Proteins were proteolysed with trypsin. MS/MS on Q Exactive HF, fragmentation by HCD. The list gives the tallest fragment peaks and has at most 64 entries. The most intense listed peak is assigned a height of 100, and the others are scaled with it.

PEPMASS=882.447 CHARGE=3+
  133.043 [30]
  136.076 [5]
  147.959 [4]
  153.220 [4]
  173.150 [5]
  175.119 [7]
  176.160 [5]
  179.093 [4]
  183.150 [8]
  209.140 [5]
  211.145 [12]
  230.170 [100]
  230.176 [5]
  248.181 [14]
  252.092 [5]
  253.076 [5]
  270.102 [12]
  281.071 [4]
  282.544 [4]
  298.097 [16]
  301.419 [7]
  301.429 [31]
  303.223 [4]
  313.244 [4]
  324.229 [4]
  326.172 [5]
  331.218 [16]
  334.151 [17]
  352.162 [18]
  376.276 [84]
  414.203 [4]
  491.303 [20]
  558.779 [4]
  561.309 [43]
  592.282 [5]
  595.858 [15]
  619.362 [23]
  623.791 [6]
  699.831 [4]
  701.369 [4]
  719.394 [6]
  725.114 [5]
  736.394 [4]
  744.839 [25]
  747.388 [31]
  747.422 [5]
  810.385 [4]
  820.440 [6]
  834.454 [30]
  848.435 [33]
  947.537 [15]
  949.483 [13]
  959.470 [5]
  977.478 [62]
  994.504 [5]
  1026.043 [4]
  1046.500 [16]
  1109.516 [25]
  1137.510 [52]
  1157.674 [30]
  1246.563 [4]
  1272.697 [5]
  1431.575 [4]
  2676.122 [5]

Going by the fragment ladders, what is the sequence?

The precursor ion (m/z 882.447, charge 3+) has a neutral mass of 2644.319 Da.

y ladder from the C-terminus, baseline water + proton = 19.018:
y1 376.276: +357.258 = K(+229.16)
y2 491.303: +115.027 = D
y3 619.362: +128.059 = Q
y4 747.422: +128.060 = Q
y5 834.454: +87.032 = S
y6 947.537: +113.083 = L/I
y8 1157.674: +210.137 = a gap that fits L/I + P (order open)
y9 1272.697: +115.023 = D
Last y ion to MH+: 1372.63 = a gap that this step does not resolve

Here is the b series, read from the N-terminus and starting from a proton (1.007):
b1 331.218: +330.211 = T with the terminal +229.16
b3 561.309: +230.091 = a gap that fits E + T, or M + V (order open)
b4 747.388: +186.079 = W
b5 848.435: +101.047 = T
b6 977.478: +129.043 = E
b7 1137.510: +160.032 = C(+57.02)

Across the two ladders, b 1137.510 to the complement of y 1272.697: 236.13 = a gap that fits H + V (order open)

Combined: (+229.16)-T<gap 230.091>WTEC(+57.02)<gap 236.13>D<gap 210.137>LSQQDK(+229.16). These steps give only the mass of each gap. Leu and Ile weigh the same, so both are written L.

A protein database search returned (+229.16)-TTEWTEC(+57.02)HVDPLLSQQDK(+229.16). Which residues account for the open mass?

- TE: calculated 230.090, observed 230.091
- HV: calculated 236.127, observed 236.13
- PL: calculated 210.137, observed 210.137
The peptide's calculated mass is 2644.321 Da.

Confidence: 0.99
Fragment ions:
376.276 y1
491.303 y2
619.362 y3
747.422 y4
834.454 y5
947.537 y6
1157.674 y8
1272.697 y9
331.218 b1
561.309 b3
747.388 b4
848.435 b5
977.478 b6
1137.510 b7
744.839 b10^2
959.470 b6-18
303.223 a1
719.394 a4
820.440 a5
949.483 a6
1109.516 a7
183.150 internal PL-28
211.145 internal PL
270.102 internal C(+57.02)H-28
298.097 internal C(+57.02)H
324.229 internal PLL
326.172 internal DPL
352.162 internal HVD
133.043 imm C(cam)
230.170 whole tag